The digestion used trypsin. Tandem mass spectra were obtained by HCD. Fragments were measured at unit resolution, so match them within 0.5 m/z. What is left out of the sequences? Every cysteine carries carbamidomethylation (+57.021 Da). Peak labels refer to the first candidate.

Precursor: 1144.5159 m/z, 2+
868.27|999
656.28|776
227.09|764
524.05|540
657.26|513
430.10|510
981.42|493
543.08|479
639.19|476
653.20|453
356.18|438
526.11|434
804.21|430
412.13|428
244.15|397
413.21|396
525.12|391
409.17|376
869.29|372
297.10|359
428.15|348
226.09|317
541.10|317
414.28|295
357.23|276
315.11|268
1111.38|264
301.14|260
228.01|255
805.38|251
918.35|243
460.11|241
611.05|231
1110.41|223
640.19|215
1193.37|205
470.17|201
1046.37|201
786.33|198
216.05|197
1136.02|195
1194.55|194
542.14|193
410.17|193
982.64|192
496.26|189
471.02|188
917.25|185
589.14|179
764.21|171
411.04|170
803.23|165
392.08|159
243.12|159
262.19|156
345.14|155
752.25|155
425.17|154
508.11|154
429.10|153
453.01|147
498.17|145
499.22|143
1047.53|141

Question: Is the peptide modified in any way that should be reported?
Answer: Yep: oxidation on M17.

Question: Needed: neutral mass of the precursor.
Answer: (m/z − 1.00728) × 2 = 2287.017 Da.

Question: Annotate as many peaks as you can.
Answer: 262.19 [y2 +DK], 409.17 [y3 +M(+15.99)], 524.05 [y4 +D], 653.20 [y5 +E], 868.27 [y7 +SQ], 981.42 [y8 +L], 1110.41 [y9 +E], 227.09 [b2 +II], 356.18 [b3 +E], 470.17 [b4 +N], 656.28 [b6 +AD], 392.08 [y3-NH3], 764.21 [y6-NH3], 639.19 [b6-NH3], 752.25 [b7-NH3], 640.19 [b6-NH3 M+1], 869.29 [y7 M+1]

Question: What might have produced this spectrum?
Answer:
  IIENADIFDFELSQEDM(+15.99)DK - 99%